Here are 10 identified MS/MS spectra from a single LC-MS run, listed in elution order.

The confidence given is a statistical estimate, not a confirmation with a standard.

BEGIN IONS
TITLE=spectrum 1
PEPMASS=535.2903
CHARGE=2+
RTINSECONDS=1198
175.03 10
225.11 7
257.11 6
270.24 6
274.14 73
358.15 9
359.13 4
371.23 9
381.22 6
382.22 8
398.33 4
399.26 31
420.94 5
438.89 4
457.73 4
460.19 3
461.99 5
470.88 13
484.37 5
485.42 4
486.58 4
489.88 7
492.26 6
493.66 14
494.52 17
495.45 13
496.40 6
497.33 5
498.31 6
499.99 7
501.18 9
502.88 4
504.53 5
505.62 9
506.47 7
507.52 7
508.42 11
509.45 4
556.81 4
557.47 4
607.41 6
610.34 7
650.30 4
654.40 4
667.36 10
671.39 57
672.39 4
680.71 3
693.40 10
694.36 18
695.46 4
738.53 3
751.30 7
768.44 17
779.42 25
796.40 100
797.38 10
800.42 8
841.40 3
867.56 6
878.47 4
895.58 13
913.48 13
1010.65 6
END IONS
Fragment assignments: 175.03 y1, 274.14 y2, 460.19 y4, 671.39 y6, 800.42 y7, 913.48 y8, 270.24 b2, 399.26 b3, 610.34 b5, 667.36 b6, 796.40 b7, 895.58 b8, 257.11 y2-17, 654.40 y6-17, 381.22 b3-18, 382.22 b3-17, 650.30 b6-17, 779.42 b7-17, 878.47 b8-17, 371.23 a3, 768.44 a7, 672.39 y6 13C, 797.38 b7 13C
Peptide: RLEPNGEVR, probability 99%
Backbone bonds with an ion: 7 of 8
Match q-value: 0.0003

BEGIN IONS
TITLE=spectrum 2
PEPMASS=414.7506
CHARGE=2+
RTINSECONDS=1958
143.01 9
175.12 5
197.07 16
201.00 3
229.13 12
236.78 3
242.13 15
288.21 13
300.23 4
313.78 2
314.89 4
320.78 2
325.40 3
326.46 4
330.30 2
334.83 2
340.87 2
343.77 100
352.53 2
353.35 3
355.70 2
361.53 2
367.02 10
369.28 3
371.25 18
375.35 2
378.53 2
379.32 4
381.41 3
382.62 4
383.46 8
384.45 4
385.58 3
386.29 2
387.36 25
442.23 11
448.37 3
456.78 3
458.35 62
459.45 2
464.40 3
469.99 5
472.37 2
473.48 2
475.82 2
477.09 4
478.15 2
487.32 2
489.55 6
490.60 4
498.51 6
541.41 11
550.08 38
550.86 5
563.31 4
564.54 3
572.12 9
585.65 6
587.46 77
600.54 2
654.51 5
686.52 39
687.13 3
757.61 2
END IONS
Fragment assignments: 175.12 y1, 288.21 y2, 387.36 y3, 458.35 y4, 587.46 y5, 242.13 b2, 371.25 b3, 442.23 b4, 541.41 b5, 654.51 b6, 369.28 y3-18, 459.45 y4 13C
Peptide: QIEAVIR, probability 95%
Backbone bonds with an ion: 5 of 6
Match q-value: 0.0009

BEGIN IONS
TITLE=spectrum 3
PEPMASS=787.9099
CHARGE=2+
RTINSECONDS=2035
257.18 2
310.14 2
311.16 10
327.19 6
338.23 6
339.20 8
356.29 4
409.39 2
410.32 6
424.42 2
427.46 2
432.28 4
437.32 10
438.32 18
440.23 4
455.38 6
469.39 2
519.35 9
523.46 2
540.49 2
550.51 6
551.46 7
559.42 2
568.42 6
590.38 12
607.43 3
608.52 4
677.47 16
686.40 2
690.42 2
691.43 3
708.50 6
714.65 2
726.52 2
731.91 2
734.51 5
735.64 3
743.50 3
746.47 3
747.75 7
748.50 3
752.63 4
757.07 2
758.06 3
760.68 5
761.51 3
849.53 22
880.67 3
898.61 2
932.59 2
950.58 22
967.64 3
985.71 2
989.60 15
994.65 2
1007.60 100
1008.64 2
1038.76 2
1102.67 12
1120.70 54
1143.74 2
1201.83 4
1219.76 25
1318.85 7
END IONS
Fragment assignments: 432.28 y4, 519.35 y5, 590.38 y6, 677.47 y7, 849.53 y9, 950.58 y10, 1007.60 y11, 1318.85 y14, 469.39 b5, 568.42 b6, 726.52 b8, 898.61 b10, 985.71 b11, 1143.74 b13, 932.59 y10-18, 989.60 y11-18, 550.51 b6-18, 551.46 b6-17, 607.43 b7-18, 608.52 b7-17, 708.50 b8-18, 880.67 b10-18, 967.64 b11-18, 1038.76 b12-18, 1008.64 y11 13C
Peptide: QGAIVVGTATSASGAER, probability 95%
Backbone bonds with an ion: 9 of 16
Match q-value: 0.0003

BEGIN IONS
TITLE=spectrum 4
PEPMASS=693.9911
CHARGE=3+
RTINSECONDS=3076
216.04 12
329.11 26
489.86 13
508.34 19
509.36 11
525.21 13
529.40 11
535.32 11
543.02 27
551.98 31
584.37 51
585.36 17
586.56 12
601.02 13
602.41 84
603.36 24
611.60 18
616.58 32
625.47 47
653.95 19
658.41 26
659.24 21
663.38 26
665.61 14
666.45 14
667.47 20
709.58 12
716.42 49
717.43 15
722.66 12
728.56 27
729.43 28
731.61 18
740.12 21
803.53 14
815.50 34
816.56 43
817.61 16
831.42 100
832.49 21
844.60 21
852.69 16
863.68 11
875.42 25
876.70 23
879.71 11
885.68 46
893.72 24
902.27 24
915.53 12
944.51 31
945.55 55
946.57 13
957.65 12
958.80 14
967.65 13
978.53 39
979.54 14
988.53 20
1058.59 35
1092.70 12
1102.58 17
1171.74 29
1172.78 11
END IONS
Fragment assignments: 602.41 y5, 716.42 y6, 831.42 y7, 978.53 y8, 489.86 y8^2, 1092.70 y9, 709.58 y12^2, 885.68 y15^2, 535.32 b4, 663.38 b5, 875.42 b7, 988.53 b8, 1102.58 b9, 551.98 b9^2, 625.47 b10^2, 740.12 b12^2, 852.69 b14^2, 902.27 b15^2, 967.65 b16^2, 584.37 y5-18, 543.02 b9-18^2, 616.58 b10-18^2, 717.43 y6 13C, 832.49 y7 13C, 979.54 y8 13C
Peptide: FYSHQPDLNFDNPQVMK, probability 99%
Backbone bonds with an ion: 12 of 16
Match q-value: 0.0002

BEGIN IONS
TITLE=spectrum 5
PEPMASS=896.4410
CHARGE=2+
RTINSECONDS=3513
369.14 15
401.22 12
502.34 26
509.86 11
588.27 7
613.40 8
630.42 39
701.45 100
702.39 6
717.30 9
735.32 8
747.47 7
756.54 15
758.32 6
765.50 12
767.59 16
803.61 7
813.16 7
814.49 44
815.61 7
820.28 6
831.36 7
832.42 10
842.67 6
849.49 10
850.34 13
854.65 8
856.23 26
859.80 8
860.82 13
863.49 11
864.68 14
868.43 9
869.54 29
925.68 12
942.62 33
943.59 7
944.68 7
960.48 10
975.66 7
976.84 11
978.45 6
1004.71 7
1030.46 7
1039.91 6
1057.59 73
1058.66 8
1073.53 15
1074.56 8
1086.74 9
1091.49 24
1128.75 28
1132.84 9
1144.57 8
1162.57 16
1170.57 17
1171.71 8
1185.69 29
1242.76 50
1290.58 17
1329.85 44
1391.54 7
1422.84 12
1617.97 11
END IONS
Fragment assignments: 401.22 y3, 502.34 y4, 630.42 y5, 701.45 y6, 814.49 y7, 942.62 y8, 1057.59 y9, 1128.75 y10, 1185.69 y11, 1242.76 y12, 1329.85 y13, 765.50 y15^2, 735.32 b8, 850.34 b9, 978.45 b10, 1091.49 b11, 1162.57 b12, 1290.58 b13, 1391.54 b14, 613.40 y5-17, 925.68 y8-17, 756.54 y15-18^2, 717.30 b8-18, 832.42 b9-18, 960.48 b10-18, 1073.53 b11-18, 1144.57 b12-18, 702.39 y6 13C, 815.61 y7 13C, 943.59 y8 13C, 1058.66 y9 13C
Peptide: MMAESGGADQIAQTLIR, probability 99%
Backbone bonds with an ion: 12 of 16
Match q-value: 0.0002

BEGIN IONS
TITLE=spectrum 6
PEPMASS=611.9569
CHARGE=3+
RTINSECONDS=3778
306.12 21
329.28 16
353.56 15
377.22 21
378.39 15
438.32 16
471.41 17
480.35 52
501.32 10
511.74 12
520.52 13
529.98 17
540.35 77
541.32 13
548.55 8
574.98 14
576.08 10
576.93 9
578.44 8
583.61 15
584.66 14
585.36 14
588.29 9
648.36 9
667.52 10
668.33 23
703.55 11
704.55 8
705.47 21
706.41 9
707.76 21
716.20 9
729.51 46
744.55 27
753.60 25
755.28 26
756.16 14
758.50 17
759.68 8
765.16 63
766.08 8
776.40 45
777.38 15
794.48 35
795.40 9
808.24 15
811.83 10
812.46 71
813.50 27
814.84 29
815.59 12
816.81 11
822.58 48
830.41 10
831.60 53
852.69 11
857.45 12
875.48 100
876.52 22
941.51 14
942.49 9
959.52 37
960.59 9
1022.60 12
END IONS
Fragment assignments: 755.28 y6, 812.46 y7, 959.52 y8, 480.35 y8^2, 529.98 y9^2, 667.52 y11^2, 753.60 y13^2, 831.60 y15^2, 329.28 b4, 501.32 b6, 648.36 b7, 776.40 b8, 875.48 b9, 438.32 b9^2, 1022.60 b10, 511.74 b10^2, 540.35 b11^2, 830.41 b16^2, 857.45 b9-18, 756.16 y6 13C, 777.38 b8 13C, 813.50 y7 13C, 876.52 b9 13C, 960.59 y8 13C
Peptide: TAGVGDFQVFGAQYAM[+15.9949]R, probability 99%
Backbone bonds with an ion: 9 of 16
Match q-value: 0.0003

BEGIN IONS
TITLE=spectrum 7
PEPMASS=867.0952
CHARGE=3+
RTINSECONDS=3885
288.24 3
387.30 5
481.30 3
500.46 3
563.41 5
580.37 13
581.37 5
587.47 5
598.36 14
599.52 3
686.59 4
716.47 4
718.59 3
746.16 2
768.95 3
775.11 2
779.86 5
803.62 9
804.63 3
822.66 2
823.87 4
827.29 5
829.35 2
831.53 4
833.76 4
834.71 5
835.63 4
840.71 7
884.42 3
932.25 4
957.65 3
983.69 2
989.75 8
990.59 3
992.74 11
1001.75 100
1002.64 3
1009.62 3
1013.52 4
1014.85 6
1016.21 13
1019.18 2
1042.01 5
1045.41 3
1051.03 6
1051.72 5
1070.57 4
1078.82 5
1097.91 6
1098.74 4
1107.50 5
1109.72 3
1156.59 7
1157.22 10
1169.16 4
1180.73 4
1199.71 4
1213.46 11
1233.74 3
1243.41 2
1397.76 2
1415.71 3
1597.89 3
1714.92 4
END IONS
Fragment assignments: 288.24 y2, 387.30 y3, 500.46 y4, 587.47 y5, 716.47 y6, 803.62 y7, 989.75 y9, 746.16 y14^2, 1001.75 y19^2, 598.36 b6, 1109.72 b11, 1180.73 b12, 834.71 b17^2, 1213.46 b24^2, 1714.92 y16-18, 992.74 y19-18^2, 481.30 b5-18, 580.37 b6-18, 599.52 b6 13C, 804.63 y7 13C, 990.59 y9 13C
Peptide: ATVNLVPGDEIAADDEGESESLVLR, probability 99%
Backbone bonds with an ion: 12 of 24
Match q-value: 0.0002

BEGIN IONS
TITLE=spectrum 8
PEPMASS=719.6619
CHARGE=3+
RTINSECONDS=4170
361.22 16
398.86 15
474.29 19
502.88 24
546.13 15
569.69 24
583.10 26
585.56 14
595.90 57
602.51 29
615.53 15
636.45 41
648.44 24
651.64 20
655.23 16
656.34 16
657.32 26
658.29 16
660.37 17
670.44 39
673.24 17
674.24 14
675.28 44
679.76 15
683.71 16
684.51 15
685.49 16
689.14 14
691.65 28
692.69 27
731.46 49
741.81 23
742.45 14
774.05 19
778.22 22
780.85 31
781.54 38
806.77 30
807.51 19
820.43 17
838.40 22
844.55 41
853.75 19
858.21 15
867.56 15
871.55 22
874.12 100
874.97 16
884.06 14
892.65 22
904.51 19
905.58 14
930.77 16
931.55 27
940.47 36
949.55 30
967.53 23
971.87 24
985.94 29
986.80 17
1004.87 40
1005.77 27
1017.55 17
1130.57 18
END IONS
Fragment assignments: 474.29 y4, 602.51 y5, 731.46 y6, 844.55 y7, 502.88 y8^2, 595.90 y9^2, 660.37 y10^2, 741.81 y11^2, 985.94 y15^2, 675.28 b6, 838.40 b7, 949.55 b15^2, 648.44 b10-18^2, 884.06 b14-18^2, 940.47 b15-18^2, 657.32 b10^2 or b6-18
Peptide: GETEEEYEWC[+57.0215]LEQTILK, probability 99%
Backbone bonds with an ion: 10 of 16
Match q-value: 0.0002

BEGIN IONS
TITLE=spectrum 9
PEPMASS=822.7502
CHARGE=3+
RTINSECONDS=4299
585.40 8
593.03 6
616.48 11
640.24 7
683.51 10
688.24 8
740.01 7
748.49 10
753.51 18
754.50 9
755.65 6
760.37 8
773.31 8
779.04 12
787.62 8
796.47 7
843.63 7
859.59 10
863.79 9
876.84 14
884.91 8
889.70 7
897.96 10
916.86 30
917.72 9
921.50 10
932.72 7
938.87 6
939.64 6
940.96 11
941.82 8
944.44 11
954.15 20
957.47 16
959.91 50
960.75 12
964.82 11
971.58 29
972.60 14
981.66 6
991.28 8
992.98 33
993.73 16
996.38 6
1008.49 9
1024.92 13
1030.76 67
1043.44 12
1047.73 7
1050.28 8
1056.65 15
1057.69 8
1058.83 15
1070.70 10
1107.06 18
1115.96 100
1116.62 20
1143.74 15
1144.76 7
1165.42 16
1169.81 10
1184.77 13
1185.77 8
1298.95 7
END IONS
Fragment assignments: 616.48 y5, 753.51 y6, 971.58 y8, 1070.70 y9, 1184.77 y10, 593.03 y10^2, 863.79 y15^2, 964.82 y17^2, 1058.83 y19^2, 1115.96 y20^2, 1165.42 y21^2, 957.47 b9, 1056.65 b10, 585.40 b11^2, 748.49 b14^2, 981.66 b18-18^2, 754.50 y6 13C, 972.60 y8 13C, 1057.69 b10 13C, 1185.77 y10 13C
Peptide: HVNTSSDSEVLLNVFAHELAQR, probability 99%
Backbone bonds with an ion: 13 of 21
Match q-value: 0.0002

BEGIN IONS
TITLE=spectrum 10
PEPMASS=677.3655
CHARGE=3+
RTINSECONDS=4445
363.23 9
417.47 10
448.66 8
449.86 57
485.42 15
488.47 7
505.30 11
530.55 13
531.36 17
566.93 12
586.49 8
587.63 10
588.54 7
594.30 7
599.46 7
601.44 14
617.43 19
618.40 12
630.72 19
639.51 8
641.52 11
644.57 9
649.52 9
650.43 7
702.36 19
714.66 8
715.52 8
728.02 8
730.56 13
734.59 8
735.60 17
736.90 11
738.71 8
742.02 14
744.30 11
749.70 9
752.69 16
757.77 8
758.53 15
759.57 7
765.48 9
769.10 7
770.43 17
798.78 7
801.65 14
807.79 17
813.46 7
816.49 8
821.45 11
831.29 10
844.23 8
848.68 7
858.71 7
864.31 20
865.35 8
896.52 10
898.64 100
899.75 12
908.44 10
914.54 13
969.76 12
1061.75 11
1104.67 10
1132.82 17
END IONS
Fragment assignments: 617.43 y5, 730.56 y6, 801.65 y7, 898.64 y8, 449.86 y8^2, 969.76 y9, 587.63 y11^2, 586.49 b5, 770.43 b7, 914.54 b9, 531.36 b10^2, 566.93 b11^2, 821.45 b16^2, 599.46 y5-18, 896.52 b9-18, 485.42 y9^2 or y4-17, 899.75 y8 13C
Peptide: EEVLDAISGFAPALDLTLR, probability 99%
Backbone bonds with an ion: 10 of 18
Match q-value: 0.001

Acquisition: The proteins had been digested by trypsin. Fragment m/z values are accurate only to about 0.5.